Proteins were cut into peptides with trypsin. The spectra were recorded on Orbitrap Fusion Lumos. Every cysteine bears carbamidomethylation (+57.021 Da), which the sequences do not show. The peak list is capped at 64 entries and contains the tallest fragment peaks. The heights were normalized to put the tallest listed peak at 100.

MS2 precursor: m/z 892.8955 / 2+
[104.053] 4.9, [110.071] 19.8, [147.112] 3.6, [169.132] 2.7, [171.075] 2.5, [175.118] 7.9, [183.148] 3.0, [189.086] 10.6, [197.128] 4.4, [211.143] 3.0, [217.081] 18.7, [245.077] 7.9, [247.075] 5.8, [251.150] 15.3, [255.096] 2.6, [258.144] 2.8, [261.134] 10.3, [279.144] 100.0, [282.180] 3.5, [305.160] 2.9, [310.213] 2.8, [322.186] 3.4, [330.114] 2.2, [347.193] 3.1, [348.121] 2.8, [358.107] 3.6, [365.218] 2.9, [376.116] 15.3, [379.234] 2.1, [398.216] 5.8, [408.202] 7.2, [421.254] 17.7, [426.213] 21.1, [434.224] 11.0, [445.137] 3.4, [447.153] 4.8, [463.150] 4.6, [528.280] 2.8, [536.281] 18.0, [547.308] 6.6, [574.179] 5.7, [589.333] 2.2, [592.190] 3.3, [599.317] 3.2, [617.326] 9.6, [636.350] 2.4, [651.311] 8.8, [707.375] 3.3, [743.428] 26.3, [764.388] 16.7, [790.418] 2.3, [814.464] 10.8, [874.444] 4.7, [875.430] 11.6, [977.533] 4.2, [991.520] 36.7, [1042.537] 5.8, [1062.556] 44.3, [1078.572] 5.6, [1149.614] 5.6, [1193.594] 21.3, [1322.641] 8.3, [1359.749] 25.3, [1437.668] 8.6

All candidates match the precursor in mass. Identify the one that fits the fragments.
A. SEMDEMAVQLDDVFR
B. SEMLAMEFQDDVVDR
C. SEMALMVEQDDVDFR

A
Matched b and y fragment ions: 15 for A, 4 for B and 7 for C.

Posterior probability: 99%
Ion assignments:
175.118 y1
322.186 y2
421.254 y3
536.281 y4
651.311 y5
764.388 y6
991.520 y8
1062.556 y9
1193.594 y10
1322.641 y11
1437.668 y12
217.081 b2
348.121 b3
463.150 b4
592.190 b5
305.160 y2-NH3
874.444 y7-H2O
875.430 y7-NH3
330.114 b3-H2O
445.137 b4-H2O
574.179 b5-H2O
189.086 a2
245.077 int DE
247.075 int MD
358.107 int EMD-H2O
376.116 int EMD
447.153 int DEMA
104.053 imm. M